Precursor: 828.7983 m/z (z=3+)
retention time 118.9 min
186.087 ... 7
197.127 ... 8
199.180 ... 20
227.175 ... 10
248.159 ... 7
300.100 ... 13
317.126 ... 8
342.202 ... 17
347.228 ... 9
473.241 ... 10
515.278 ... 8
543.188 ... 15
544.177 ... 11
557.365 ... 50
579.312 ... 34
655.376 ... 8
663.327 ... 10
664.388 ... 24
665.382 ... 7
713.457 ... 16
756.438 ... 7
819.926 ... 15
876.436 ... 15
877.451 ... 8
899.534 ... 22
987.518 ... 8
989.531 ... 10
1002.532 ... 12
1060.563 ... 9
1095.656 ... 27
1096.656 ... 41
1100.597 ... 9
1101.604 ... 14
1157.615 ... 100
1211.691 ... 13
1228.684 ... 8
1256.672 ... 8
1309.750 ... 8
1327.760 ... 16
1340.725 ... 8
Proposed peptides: {"LLDMLKN[+0.9840]GTLKVPAINVNDSVTK": "fairly high"}
Molecular formula: C109H190N28O35S | Calculated mass: 2483.3669 Da | Mass error: +2.5 ppm | Share of listed intensity explained: 53% | Bonds covered: 13 of 22 | Protein: Adenosylhomocysteinase (ahcY, Q9I685) | Position in protein: 172-194 | Taxon: Pseudomonas aeruginosa | Neutral mass: 2483.373 Da
What each peak is: {"int. VP": 197.127, "a(2)": 199.180, "b(2)": 227.175, "y(2)": 248.159, "b(3)": 342.202, "y(3)": 347.228, "b(4)": 473.241, "y(11)(2+)": 579.312, "b(12)-H2O(2+)": 655.376, "y(6)": 663.327, "b(12)(2+)": 664.388, "y(8)": 876.436, "b(9)": 987.518, "y(9)": 989.531, "y(10)": 1060.563, "b(10)": 1100.597, "y(11)": 1157.615, "b(11)": 1228.684, "y(12)": 1256.672, "b(12)-H2O": 1309.750, "b(12)": 1327.760}

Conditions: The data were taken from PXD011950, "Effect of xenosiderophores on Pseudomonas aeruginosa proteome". Sampled organism(s): Pseudomonas aeruginosa PAO1. Experimental condition: strain: PAO1; material: cell lysate; medium: iron-starvation medium. Digestion of the proteins employed trypsin. Instrument of acquisition: Q Exactive.